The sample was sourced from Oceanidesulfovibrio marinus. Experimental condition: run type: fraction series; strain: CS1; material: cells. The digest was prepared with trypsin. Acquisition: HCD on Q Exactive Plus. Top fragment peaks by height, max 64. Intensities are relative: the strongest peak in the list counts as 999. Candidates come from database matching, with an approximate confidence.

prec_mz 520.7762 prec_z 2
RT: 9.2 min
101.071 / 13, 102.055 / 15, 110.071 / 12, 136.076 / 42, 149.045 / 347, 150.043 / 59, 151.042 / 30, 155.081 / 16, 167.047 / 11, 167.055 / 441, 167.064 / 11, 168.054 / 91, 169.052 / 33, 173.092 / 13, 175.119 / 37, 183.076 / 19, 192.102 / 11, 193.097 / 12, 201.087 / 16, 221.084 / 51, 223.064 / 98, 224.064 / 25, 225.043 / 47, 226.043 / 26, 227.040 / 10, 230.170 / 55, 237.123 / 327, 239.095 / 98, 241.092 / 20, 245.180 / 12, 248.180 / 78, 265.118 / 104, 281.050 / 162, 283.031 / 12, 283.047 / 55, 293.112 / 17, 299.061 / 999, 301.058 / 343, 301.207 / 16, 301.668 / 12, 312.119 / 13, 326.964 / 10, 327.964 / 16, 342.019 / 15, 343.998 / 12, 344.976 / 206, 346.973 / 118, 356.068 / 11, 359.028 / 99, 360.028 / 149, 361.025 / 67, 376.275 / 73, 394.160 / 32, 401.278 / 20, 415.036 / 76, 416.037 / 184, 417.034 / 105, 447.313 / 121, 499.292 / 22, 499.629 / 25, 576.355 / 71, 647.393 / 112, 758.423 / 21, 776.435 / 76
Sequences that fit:
  TYEAEAK[TMT6plex] - 85%
  other - 15%
Elemental formula: C43[13C]4H74N9[15N]O16
Monoisotopic mass: 1039.5389 Da
Matched intensity: 19%
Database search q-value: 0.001
Protein: Uncharacterized protein (DQK91_13835, A0A6P1ZE94)
Position in protein: 20-26
Species: Oceanidesulfovibrio marinus
Observed mass: 1039.538 Da
Stretches of unproven order: T1-Y2
Peak assignments: 237.123: a2+, 447.313: y2+, 647.393: y4+, 265.118: b2+, 776.435: y5+, 376.275: y1+, 576.355: y3+, 230.170: intact tag, 136.076: imm(Y), 394.160: b3+, 758.423: y5-H2O+, 102.055: imm(E)